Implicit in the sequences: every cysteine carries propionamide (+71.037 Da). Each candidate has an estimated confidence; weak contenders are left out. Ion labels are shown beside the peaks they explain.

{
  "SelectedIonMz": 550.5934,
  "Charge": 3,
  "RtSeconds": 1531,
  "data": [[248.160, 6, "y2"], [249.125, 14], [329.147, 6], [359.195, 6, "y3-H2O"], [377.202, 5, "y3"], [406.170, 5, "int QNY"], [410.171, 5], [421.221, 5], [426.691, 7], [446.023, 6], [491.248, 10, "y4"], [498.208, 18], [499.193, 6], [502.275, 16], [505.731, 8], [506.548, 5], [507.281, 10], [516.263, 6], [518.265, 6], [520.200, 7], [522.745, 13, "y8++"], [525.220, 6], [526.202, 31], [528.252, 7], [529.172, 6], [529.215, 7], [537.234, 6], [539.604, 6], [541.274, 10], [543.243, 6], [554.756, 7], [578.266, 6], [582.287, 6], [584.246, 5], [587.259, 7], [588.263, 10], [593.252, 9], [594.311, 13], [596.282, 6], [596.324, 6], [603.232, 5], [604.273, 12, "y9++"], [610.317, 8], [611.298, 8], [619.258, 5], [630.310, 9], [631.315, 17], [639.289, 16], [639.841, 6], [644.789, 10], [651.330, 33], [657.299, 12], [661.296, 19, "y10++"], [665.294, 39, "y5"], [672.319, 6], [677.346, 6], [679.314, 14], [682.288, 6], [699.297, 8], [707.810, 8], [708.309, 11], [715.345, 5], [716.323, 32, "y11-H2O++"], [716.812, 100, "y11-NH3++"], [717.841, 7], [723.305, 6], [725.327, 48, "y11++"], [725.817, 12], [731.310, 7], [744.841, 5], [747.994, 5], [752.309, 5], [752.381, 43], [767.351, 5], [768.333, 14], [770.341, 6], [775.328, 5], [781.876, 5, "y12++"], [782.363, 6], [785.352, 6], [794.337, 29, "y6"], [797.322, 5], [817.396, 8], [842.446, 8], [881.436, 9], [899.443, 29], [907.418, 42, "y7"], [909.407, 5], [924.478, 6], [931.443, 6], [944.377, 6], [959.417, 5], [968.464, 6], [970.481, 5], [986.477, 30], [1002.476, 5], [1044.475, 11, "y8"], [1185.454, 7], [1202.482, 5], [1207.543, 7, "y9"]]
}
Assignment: SIQNYHLECNETK, probability 0.99
Mods: only the fixed ones; Chemical formula: C69H108N20O25S; Backbone bonds with an ion: 11 of 12; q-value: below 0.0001; Taxon: Homo sapiens; Precursor neutral mass: 1648.758 Da; Cleavage: one end was not made by the enzyme

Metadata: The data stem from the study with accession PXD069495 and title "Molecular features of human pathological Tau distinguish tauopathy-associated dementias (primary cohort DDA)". Source organism: Homo sapiens. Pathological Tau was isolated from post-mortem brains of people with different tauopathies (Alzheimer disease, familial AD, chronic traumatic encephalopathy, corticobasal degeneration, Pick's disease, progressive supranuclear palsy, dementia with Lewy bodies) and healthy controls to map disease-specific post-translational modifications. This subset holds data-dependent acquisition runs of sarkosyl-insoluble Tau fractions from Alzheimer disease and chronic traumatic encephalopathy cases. The sample: material: cerebral cortex; clinical group: chronic traumatic encephalopathy; extract: sarkosyl-insoluble fraction. Proteolysis was carried out with trypsin. Mass spectrometer used: timsTOF Pro.